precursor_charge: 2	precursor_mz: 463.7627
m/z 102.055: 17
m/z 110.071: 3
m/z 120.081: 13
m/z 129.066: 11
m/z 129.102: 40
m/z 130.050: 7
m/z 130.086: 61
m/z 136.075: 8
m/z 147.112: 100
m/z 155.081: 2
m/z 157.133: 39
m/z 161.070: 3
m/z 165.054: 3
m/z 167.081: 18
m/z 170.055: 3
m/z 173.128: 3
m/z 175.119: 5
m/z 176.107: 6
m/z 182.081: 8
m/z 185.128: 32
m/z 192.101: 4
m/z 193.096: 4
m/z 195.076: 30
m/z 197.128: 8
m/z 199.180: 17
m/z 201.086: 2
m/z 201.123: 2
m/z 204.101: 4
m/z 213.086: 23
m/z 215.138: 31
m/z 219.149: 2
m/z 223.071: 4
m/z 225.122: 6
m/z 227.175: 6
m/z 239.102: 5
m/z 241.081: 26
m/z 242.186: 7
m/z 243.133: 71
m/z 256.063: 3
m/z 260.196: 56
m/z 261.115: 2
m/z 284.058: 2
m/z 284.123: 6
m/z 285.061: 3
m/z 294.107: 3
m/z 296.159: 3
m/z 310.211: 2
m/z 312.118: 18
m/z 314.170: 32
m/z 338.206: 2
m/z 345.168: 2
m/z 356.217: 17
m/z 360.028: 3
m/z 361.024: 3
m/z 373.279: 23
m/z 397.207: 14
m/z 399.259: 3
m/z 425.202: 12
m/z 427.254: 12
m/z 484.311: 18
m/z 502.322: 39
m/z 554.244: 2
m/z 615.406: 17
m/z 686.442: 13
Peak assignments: 147.11 y1 | 260.20 y2 | 373.28 y3 | 502.32 y4 | 615.41 y5 | 686.44 y6 | 241.08 b2 | 312.12 b3 | 425.20 b4 | 554.24 b5 | 129.10 y1-18 | 130.09 y1-17 | 242.19 y2-18 | 484.31 y4-18 | 223.07 b2-18 | 294.11 b3-18 | 213.09 a2 | 284.12 a3 | 397.21 a4 | 157.13 internal AL-28 | 185.13 internal AL | 199.18 internal LI-28 | 201.09 internal EA | 215.14 internal LE-28 | 225.12 internal LE-18 | 227.18 internal LI | 243.13 internal LE | 296.16 internal EAL-18 | 314.17 internal EAL | 338.21 internal LEL-18 | 356.22 internal LEL | 427.25 internal ALEL | 102.06 immonium E
Match: [Gln->pyro-Glu]-QEALELIK, 0.99
Modifications: cyclisation to pyroglutamate on the N-terminus; Molecular formula: C42H71N9O14; Calculated monoisotopic mass: 925.5120 Da; Precursor mass error: -1.3 ppm; Share of listed intensity explained: 81%; Cleavages seen: 6 of 7

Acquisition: Sample origin: Rattus norvegicus. Experimental condition: method: nanoLC-MS/MS, data-dependent acquisition, label-free. Peptides were produced with trypsin as the protease.